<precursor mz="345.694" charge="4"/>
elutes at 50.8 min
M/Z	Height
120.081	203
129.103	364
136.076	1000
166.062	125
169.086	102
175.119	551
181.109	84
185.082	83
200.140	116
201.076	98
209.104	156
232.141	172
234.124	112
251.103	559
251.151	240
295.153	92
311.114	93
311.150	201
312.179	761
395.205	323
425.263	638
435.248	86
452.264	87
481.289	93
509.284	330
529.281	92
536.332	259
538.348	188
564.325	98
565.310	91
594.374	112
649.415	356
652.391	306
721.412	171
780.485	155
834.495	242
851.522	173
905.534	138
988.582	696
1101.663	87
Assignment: DYLHAKNIIHR - 99%
Chemical formula: C62H98N20O16
Monoisotopic mass: 1378.7470 Da
Explained intensity: 61%
Backbone bonds with an ion: 9 of 10
Peaks accounted for:
  175.12 y1
  312.18 y2
  425.26 y3
  538.35 y4
  652.39 y5
  780.49 y6
  851.52 y7
  988.58 y8
  1101.66 y9
  295.15 y2-NH3
  834.50 y7-NH3
  251.10 a2
  181.11 int. HA-CO
  200.14 int. AK
  209.10 int. HA
  251.15 int. LH
  136.08 imm. Y

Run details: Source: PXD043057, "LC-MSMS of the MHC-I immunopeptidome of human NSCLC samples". Origin (species): Homo sapiens. Sample conditions: material: lung tumor tissue; clinical group: non-small cell lung carcinoma; extract: MHC class I immunoprecipitation (W6/32), eluted peptides. Digestion: none; peptides measured without protease treatment. The experiment used orbitrap as its mass spectrometer.